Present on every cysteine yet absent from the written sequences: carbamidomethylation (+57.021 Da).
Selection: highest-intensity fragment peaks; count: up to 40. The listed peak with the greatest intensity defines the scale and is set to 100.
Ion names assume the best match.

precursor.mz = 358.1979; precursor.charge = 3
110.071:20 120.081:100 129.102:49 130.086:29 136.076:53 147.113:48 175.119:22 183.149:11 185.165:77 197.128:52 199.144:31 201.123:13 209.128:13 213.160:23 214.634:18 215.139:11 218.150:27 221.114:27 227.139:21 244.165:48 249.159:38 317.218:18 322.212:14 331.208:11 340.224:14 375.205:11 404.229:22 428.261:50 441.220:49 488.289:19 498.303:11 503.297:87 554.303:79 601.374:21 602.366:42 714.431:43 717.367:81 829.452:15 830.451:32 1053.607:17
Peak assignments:
- y_1 +R, 175.119
- y_3 +HE, 441.220
- y_3^2, 221.114
- y_4 +L, 554.303
- y_5 +Y, 717.367
- y_6 +L, 830.451
- a_2, 215.139
- H immonium, 110.071
- Y immonium, 136.076
Possible sequences:
* ELLYLHER [0.99]
Formula: C49H77N13O14
Calculated monoisotopic mass: 1071.5713 Da
Mass error: +0.5 ppm
Share of listed intensity explained: 27%
Backbone bonds with an ion: 5 of 7
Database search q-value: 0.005
Stretches of unproven order: E1-L2, H6-E7

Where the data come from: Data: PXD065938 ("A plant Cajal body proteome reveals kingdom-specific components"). Taxonomy: Nicotiana benthamiana. Sample details: material: leaf nuclear fractions and isolated Cajal bodies; extract: fluorescence-activated sorted nuclei and particles, crosslink reversed; method: label-free, Orbitrap Exploris 480, top20 HCD; pooled peak list. The proteins were cleaved with trypsin. These are deconvoluted peaks, so an ion of higher charge, the precursor included, can appear at its 1+ m/z.